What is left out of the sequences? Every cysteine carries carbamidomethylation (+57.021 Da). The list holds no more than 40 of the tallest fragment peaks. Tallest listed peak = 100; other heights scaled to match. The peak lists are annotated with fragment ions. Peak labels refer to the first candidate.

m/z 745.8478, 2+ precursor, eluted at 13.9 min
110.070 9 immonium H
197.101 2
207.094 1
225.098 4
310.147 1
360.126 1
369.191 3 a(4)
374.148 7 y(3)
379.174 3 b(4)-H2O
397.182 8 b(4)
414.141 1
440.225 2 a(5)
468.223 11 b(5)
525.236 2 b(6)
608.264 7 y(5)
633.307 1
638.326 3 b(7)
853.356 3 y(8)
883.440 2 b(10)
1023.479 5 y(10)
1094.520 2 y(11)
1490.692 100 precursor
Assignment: ATSHAGLSSAPHHM(ox)A
Reliability: highly likely, 90%
Mods: oxidation on M14; Elemental formula: C61H95N21O21S; Calculated monoisotopic mass: 1489.6732 Da; Precursor mass error: +5.3 ppm; Share of listed intensity explained: 94%; Bond coverage: 6 of 14; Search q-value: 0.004; Measured neutral mass: 1489.681 Da; Cleavage: one end was not made by the enzyme; Order taken from the database: A1-H4, S8-A10, P11-H12, H13-A15

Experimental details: Organism of origin: Homo sapiens. Sample details: strain: HEK293; material: cells; genotype: overexpression of FLAG-ANKRD55 isoform 001; extract: total protein extract, FLAG immunoprecipitate; method: nanoLC-MS/MS, LTQ Orbitrap XL, DDA CID. Peptides were generated by digestion with trypsin. The experiment used CID for fragmentation.